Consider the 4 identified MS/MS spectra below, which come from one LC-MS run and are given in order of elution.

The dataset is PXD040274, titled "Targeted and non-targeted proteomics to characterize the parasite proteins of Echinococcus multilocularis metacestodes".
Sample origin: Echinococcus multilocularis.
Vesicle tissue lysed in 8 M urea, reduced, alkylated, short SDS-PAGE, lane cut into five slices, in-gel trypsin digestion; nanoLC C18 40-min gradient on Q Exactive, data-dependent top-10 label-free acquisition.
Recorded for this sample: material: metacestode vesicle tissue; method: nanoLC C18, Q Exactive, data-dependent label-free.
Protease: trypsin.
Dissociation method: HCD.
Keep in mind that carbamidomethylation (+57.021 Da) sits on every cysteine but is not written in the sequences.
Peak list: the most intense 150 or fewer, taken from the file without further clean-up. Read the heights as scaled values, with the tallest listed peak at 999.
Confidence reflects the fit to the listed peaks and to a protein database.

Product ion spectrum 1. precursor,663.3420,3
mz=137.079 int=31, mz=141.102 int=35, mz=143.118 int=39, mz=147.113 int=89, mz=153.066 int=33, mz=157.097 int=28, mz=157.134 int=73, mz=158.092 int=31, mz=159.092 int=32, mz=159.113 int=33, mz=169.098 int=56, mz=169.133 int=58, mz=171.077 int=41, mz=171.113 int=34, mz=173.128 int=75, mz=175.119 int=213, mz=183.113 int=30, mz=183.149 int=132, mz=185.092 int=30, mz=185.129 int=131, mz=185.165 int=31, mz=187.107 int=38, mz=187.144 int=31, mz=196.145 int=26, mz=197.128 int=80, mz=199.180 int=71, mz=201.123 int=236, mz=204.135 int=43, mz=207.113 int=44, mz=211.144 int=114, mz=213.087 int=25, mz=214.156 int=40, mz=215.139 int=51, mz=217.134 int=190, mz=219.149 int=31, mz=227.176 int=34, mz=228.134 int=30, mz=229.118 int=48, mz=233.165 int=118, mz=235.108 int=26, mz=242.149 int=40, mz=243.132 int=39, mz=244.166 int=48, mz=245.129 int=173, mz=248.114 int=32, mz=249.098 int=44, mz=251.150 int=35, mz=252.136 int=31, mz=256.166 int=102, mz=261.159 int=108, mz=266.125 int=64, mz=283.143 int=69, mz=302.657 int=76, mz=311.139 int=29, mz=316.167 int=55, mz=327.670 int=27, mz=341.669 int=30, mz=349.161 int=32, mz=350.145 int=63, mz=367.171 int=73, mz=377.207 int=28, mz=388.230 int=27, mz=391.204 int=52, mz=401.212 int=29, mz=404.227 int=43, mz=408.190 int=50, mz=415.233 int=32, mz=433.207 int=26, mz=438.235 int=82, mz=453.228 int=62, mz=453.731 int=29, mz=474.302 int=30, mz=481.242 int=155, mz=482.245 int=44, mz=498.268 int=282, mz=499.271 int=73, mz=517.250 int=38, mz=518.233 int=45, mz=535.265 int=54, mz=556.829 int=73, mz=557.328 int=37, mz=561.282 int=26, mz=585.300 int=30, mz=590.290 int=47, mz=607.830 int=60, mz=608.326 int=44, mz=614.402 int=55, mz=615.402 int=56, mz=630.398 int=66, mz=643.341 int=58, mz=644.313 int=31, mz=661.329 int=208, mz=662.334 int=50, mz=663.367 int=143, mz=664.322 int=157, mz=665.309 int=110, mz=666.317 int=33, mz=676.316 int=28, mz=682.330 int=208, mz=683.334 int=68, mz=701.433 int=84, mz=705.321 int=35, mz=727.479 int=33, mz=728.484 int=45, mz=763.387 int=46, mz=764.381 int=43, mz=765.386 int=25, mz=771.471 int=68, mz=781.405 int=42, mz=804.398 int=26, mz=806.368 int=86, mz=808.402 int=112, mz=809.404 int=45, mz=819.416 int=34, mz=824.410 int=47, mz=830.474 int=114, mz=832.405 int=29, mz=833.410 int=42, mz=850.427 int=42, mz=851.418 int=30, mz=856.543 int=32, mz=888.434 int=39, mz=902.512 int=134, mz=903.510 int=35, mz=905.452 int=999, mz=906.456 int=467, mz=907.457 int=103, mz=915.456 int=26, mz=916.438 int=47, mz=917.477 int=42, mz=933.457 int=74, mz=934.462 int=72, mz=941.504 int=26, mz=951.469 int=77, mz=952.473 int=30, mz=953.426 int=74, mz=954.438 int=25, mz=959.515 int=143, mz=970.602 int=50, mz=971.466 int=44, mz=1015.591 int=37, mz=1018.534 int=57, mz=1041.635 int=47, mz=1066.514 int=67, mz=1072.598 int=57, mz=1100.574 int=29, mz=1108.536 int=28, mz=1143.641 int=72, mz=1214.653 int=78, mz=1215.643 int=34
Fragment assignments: [(158.092, "y(1)-NH3"), (175.119, "y(1)"), (248.114, "b(2)-H2O"), (249.098, "b(2)-NH3"), (266.125, "b(2)"), (316.167, "int. PAF"), (341.669, "b(6)(2+)"), (349.161, "b(3)-H2O"), (350.145, "b(3)-NH3"), (367.171, "b(3)"), (391.204, "b(7)(2+)"), (401.212, "y(3)"), (408.190, "int. PFY"), (415.233, "int. PAFV"), (453.228, "y(7)(2+)"), (453.731, "y(7)(2+) isotope"), (481.242, "y(4)-NH3"), (482.245, "y(4)-NH3 isotope"), (498.268, "y(4)"), (499.271, "y(4) isotope"), (517.250, "b(5)-H2O"), (518.233, "b(5)-NH3"), (535.265, "b(5)"), (644.313, "y(5)-NH3"), (661.329, "y(5)"), (662.334, "y(5) isotope"), (665.309, "b(6)-NH3"), (666.317, "b(6)-NH3 isotope"), (682.330, "b(6)"), (683.334, "b(6) isotope"), (763.387, "b(7)-H2O"), (781.405, "b(7)"), (808.402, "y(6)"), (809.404, "y(6) isotope"), (850.427, "b(8)-H2O"), (888.434, "y(7)-NH3"), (905.452, "y(7)"), (906.456, "y(7) isotope"), (907.457, "y(7) 2nd isotope"), (951.469, "b(9)-H2O"), (952.473, "b(9)-H2O isotope"), (1018.534, "y(8)")]
Potential peptides:
#1 QHTPAFVSTIPFYPPER with an M+1 precursor (high, 99%)
PTMs: none
Elemental formula: C94H135N23O25
Matched intensity: 41%
Bonds covered: 12 of 16

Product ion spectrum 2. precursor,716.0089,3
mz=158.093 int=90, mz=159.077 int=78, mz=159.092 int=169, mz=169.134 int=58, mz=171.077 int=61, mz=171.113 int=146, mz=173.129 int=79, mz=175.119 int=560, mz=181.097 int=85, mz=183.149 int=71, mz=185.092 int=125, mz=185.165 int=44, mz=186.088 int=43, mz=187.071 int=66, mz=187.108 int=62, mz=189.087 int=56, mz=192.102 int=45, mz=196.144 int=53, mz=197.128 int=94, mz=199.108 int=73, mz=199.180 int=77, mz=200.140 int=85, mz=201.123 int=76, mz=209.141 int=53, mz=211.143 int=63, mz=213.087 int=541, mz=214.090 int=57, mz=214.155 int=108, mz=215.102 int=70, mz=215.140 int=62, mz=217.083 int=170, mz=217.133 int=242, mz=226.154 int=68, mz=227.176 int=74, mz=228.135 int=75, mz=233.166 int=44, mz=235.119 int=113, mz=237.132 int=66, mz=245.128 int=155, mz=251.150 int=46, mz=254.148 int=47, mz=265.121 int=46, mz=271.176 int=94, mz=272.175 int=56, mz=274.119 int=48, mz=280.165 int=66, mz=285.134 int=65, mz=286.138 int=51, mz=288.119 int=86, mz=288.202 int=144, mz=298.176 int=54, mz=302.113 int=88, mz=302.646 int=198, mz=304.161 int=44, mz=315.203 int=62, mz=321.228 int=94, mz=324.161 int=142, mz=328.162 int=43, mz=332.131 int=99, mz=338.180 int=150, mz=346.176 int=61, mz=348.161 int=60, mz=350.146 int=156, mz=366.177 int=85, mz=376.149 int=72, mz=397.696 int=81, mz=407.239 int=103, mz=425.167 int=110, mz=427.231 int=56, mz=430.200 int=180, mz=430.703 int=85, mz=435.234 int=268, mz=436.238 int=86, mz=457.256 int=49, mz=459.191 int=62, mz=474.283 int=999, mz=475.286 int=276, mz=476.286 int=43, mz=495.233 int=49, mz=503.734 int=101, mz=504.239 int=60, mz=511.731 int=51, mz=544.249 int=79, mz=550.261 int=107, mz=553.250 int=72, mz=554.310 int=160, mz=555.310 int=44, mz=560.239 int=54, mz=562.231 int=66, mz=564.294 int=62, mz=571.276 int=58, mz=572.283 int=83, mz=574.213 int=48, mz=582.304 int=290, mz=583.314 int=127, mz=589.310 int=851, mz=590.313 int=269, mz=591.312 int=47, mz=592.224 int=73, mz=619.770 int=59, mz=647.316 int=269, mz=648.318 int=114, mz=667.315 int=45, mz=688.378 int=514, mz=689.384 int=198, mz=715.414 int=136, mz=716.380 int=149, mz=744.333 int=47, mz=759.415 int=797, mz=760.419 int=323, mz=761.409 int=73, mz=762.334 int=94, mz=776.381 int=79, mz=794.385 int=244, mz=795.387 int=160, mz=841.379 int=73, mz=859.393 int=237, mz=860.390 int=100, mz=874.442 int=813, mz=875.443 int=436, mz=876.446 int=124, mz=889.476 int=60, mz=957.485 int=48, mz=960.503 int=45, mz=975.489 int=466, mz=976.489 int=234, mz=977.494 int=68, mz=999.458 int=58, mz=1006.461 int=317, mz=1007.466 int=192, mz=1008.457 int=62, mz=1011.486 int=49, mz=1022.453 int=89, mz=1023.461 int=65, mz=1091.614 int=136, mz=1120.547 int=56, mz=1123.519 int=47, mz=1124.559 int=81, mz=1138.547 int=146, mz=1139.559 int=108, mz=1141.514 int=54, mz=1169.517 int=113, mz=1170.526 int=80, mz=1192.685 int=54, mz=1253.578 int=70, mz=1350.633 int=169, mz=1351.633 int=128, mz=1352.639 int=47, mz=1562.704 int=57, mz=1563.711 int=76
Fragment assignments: [(158.093, "y(1)-NH3"), (159.077, "int. DA-CO"), (159.092, "imm(W)"), (171.113, "int. AV"), (173.129, "int. TV-CO"), (175.119, "y(1)"), (181.097, "int. PT-H2O"), (185.092, "int. PD-CO"), (187.071, "int. DA"), (187.108, "int. VD-CO"), (189.087, "int. TD-CO"), (199.108, "int. PT"), (201.123, "int. TV"), (209.141, "int. VH-CO"), (213.087, "int. PD"), (214.090, "int. PD isotope"), (215.102, "int. VD"), (217.083, "int. TD"), (217.133, "a(2)"), (235.119, "int. HP"), (237.132, "int. VH"), (245.128, "b(2)"), (271.176, "y(2)-NH3"), (274.119, "int. DW-CO"), (280.165, "int. PTV-H2O"), (286.138, "int. DAV"), (288.119, "int. TDA"), (288.202, "y(2)"), (298.176, "int. PTV"), (302.113, "int. DW"), (328.162, "b(3)-H2O"), (338.180, "int. TVH"), (346.176, "b(3)"), (350.146, "int. HPD"), (376.149, "int. PDY"), (397.696, "b(7)(2+)"), (425.167, "int. PDPD"), (427.231, "b(4)-H2O"), (435.234, "int. PTVH"), (436.238, "int. PTVH isotope"), (457.256, "y(3)-NH3"), (474.283, "y(3)"), (475.286, "y(3) isotope"), (476.286, "y(3) 2nd isotope"), (503.734, "b(9)(2+)"), (504.239, "b(9)(2+) isotope"), (554.310, "a(5)"), (555.310, "a(5) isotope"), (564.294, "b(5)-H2O"), (572.283, "y(4)-NH3"), (582.304, "b(5)"), (589.310, "y(4)"), (590.313, "y(4) isotope"), (591.312, "y(4) 2nd isotope"), (592.224, "int. PDYTD"), (647.316, "int. PTVHPD"), (648.318, "int. PTVHPD isotope"), (688.378, "y(5)"), (689.384, "y(5) isotope"), (759.415, "y(6)"), (760.419, "y(6) isotope"), (794.385, "b(7)"), (795.387, "b(7) isotope"), (841.379, "y(14)-H2O(2+)"), (874.442, "y(7)"), (875.443, "y(7) isotope"), (876.446, "y(7) 2nd isotope"), (957.485, "y(8)-H2O"), (975.489, "y(8)"), (976.489, "y(8) isotope"), (977.494, "y(8) 2nd isotope"), (1006.461, "b(9)"), (1007.466, "b(9) isotope"), (1120.547, "y(9)-H2O"), (1138.547, "y(9)"), (1139.559, "y(9) isotope"), (1169.517, "b(10)"), (1170.526, "b(10) isotope"), (1253.578, "y(10)"), (1350.633, "y(11)"), (1351.633, "y(11) isotope"), (1352.639, "y(11) 2nd isotope"), (1562.704, "y(13)"), (1563.711, "y(13) isotope")]
Potential peptides:
#1 FPTVHPDPDYTDAVDWLR with an M+2 precursor (high, 99%)
PTMs: none
Elemental formula: C99H138N24O30
Matched intensity: 74%
Bonds covered: 14 of 17

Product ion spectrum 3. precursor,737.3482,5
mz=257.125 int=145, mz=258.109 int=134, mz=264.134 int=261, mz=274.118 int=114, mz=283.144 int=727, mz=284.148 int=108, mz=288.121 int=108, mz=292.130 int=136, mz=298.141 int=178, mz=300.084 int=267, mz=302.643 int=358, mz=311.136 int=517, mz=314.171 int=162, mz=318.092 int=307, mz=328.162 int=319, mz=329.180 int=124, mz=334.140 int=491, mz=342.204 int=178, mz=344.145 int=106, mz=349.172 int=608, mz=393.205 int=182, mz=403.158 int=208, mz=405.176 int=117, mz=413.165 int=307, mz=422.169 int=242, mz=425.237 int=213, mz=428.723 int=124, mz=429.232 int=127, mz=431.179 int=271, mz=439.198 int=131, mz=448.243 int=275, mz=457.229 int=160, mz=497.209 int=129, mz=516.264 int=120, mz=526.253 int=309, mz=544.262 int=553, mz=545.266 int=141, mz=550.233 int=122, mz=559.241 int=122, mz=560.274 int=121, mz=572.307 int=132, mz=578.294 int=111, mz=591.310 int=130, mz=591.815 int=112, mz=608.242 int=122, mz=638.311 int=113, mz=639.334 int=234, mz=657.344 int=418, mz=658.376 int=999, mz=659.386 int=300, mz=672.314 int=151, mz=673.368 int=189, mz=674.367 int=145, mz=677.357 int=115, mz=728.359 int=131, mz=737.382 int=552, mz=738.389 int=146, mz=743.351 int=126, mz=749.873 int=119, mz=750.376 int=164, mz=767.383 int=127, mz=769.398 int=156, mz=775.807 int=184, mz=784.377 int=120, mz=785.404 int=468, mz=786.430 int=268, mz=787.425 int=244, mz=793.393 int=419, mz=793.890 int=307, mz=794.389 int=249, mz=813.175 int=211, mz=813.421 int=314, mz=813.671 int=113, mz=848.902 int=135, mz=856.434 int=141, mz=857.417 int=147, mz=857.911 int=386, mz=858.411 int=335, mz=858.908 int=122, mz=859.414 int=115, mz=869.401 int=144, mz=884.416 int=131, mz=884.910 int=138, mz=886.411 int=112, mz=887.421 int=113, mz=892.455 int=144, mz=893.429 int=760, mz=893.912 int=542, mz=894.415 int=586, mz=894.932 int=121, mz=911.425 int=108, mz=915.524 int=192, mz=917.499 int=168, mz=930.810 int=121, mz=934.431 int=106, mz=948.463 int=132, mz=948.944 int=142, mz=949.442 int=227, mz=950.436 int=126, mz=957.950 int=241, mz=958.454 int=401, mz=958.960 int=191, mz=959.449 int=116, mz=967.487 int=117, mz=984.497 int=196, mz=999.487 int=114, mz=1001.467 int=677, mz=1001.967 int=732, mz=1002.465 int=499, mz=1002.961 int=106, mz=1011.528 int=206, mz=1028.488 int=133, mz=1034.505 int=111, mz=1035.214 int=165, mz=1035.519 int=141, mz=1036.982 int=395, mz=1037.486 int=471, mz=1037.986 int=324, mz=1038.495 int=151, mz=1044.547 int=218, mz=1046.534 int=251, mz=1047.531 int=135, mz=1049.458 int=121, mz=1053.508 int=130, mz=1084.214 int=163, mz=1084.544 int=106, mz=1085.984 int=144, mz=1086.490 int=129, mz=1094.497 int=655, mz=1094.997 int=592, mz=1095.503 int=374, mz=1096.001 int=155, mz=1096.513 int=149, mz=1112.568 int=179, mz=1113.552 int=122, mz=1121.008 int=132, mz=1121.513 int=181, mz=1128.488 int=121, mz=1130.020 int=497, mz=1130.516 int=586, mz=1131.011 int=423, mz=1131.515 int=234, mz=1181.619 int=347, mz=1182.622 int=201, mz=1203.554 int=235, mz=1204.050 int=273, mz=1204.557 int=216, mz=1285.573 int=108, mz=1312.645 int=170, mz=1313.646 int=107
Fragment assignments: [(257.125, "int. QQ"), (258.109, "int. ADA"), (264.134, "int. QY-CO"), (274.118, "int. SW"), (288.121, "int. ASE"), (292.130, "int. QY"), (300.084, "int. DDS-H2O"), (318.092, "int. DDS"), (328.162, "int. QAQ"), (329.180, "int. SLQ"), (334.140, "int. FAD"), (342.204, "b(3)"), (344.145, "int. LDD"), (349.172, "y(3)"), (405.176, "int. FADA"), (425.237, "int. PLVD"), (429.232, "a(4)"), (431.179, "int. LDDS"), (439.198, "int. QYF"), (448.243, "y(4)"), (457.229, "b(4)"), (516.264, "a(5)"), (526.253, "b(5)-H2O"), (544.262, "b(5)"), (545.266, "b(5) isotope"), (591.310, "y(10)(2+)"), (591.815, "y(10)(2+) isotope"), (639.334, "b(6)-H2O"), (657.344, "b(6)"), (658.376, "y(6)"), (749.873, "y(12)(2+)"), (750.376, "y(12)(2+) isotope"), (767.383, "b(7)-H2O"), (769.398, "y(7)-H2O"), (784.377, "y(13)-H2O(2+)"), (785.404, "b(7)"), (793.393, "y(13)(2+)"), (793.890, "y(13)(2+) isotope"), (794.389, "y(13)(2+) 2nd isotope"), (848.902, "y(14)-H2O(2+)"), (856.434, "b(8)"), (857.911, "y(14)(2+)"), (858.411, "y(14)(2+) isotope"), (858.908, "y(14)(2+) 2nd isotope"), (859.414, "y(14)(2+) 3rd isotope"), (884.416, "y(15)-H2O(2+)"), (884.910, "y(15)-H2O(2+) isotope"), (893.429, "y(15)(2+)"), (915.524, "y(8)"), (948.944, "y(16)-H2O(2+)"), (949.442, "y(16)-NH3(2+)"), (957.950, "y(16)(2+)"), (958.454, "y(16)(2+) isotope"), (958.960, "y(16)(2+) 2nd isotope"), (967.487, "b(9)-NH3"), (984.497, "b(9)"), (1001.467, "y(17)(2+)"), (1001.967, "y(17)(2+) isotope"), (1002.465, "y(17)(2+) 2nd isotope"), (1002.961, "y(17)(2+) 3rd isotope"), (1036.982, "y(18)(2+)"), (1037.486, "y(18)(2+) isotope"), (1037.986, "y(18)(2+) 2nd isotope"), (1038.495, "y(18)(2+) 3rd isotope"), (1044.547, "y(9)"), (1085.984, "y(19)-NH3(2+)"), (1086.490, "y(19)-NH3(2+) isotope"), (1094.497, "y(19)(2+)"), (1094.997, "y(19)(2+) isotope"), (1095.503, "y(19)(2+) 2nd isotope"), (1096.001, "y(19)(2+) 3rd isotope"), (1112.568, "b(10)"), (1121.008, "y(20)-H2O(2+)"), (1121.513, "y(20)-H2O(2+) isotope"), (1130.020, "y(20)(2+)"), (1130.516, "y(20)(2+) isotope"), (1131.011, "y(20)(2+) 2nd isotope"), (1131.515, "y(20)(2+) 3rd isotope"), (1181.619, "y(10)"), (1182.622, "y(10) isotope"), (1203.554, "y(21)(2+)"), (1204.050, "y(21)(2+) isotope"), (1204.557, "y(21)(2+) 2nd isotope"), (1312.645, "y(11)"), (1313.646, "y(11) isotope")]
Potential peptides:
#1 LLDDSLQAQQYFADASEAESWMHEKEPLVDSK with an M+2 precursor (high, 98%)
PTMs: none
Elemental formula: C161H242N40O57S
Matched intensity: 65%
Bonds covered: 25 of 31

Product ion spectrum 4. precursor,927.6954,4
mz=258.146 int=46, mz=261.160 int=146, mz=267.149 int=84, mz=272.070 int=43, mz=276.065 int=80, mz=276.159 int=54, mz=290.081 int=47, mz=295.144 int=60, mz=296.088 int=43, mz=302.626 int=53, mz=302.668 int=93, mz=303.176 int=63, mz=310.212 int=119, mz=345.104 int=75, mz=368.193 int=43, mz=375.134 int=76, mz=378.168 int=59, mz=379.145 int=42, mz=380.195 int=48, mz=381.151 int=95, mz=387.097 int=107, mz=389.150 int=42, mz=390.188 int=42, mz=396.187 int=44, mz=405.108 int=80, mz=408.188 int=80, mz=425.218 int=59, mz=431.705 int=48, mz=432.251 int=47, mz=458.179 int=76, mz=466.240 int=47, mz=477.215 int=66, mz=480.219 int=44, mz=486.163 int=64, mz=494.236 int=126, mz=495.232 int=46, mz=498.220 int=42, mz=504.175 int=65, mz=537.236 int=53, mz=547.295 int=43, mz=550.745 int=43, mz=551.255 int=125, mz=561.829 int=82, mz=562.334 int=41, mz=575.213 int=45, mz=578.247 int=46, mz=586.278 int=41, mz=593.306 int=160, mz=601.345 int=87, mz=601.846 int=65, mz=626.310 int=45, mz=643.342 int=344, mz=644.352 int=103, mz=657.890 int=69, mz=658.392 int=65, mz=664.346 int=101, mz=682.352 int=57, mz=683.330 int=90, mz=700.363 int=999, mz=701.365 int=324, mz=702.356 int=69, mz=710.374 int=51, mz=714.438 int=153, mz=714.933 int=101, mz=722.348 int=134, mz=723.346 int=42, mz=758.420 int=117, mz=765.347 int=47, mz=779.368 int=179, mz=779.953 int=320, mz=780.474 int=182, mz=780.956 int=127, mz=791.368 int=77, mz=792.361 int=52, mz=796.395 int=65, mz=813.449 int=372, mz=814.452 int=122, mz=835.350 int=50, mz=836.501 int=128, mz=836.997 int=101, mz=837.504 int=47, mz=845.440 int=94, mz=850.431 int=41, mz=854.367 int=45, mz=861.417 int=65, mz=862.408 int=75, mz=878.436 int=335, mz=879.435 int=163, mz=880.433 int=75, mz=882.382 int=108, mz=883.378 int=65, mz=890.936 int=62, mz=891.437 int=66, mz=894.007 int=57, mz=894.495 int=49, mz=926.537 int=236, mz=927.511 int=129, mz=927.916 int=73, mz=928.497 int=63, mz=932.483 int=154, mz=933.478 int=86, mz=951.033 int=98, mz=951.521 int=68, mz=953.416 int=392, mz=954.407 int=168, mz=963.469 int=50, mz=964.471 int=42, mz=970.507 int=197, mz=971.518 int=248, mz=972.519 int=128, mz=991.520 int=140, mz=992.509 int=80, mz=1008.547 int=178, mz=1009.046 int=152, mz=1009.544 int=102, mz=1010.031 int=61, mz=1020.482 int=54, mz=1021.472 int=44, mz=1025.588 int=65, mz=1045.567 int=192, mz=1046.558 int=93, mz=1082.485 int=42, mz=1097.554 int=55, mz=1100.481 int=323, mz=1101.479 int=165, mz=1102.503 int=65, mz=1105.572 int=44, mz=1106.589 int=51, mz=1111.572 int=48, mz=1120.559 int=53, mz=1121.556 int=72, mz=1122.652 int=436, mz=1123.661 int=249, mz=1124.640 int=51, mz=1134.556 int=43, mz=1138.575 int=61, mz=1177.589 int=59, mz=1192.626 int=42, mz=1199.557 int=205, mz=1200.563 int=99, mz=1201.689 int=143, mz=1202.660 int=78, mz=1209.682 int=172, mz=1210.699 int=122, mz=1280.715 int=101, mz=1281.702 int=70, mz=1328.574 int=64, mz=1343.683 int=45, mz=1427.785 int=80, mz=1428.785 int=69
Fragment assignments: [(258.146, "y(2)-H2O"), (267.149, "int. FF-CO"), (272.070, "int. EC-H2O"), (276.065, "int. CD"), (276.159, "y(2)"), (290.081, "int. EC"), (295.144, "int. FF"), (310.212, "int. PVL"), (368.193, "int. PNGV"), (375.134, "int. CDV"), (378.168, "int. TEF"), (379.145, "int. CAF"), (381.151, "b(4)"), (387.097, "int. ECD-H2O"), (389.150, "int. VEC"), (405.108, "int. ECD"), (432.251, "y(4)"), (466.240, "a(5)"), (477.215, "b(9)(2+)"), (494.236, "b(5)"), (504.175, "int. VECD"), (550.745, "b(10)(2+)"), (561.829, "y(11)(2+)"), (562.334, "y(11)(2+) isotope"), (593.306, "b(6)"), (626.310, "y(6)-NH3"), (643.342, "y(6)"), (682.352, "y(7)-H2O"), (683.330, "y(7)-NH3"), (700.363, "y(7)"), (701.365, "y(7) isotope"), (722.348, "b(7)"), (723.346, "b(7) isotope"), (813.449, "y(8)"), (814.452, "y(8) isotope"), (882.382, "b(8)"), (883.378, "b(8) isotope"), (953.416, "b(9)"), (1025.588, "y(10)"), (1082.485, "b(10)-H2O"), (1100.481, "b(10)"), (1101.479, "b(10) isotope"), (1122.652, "y(11)"), (1123.661, "y(11) isotope"), (1199.557, "b(11)"), (1200.563, "b(11) isotope"), (1209.682, "y(12)"), (1280.715, "y(13)"), (1328.574, "b(12)"), (1427.785, "y(14)"), (1428.785, "y(14) isotope")]
Potential peptides:
#1 GHADIVECAFVECDVAETEFFASPVLLGPNGVEK with an M+1 precursor (high, 99%)
PTMs: only the fixed ones
Elemental formula: C164H248N40O54S2
Matched intensity: 44%
Bonds covered: 19 of 33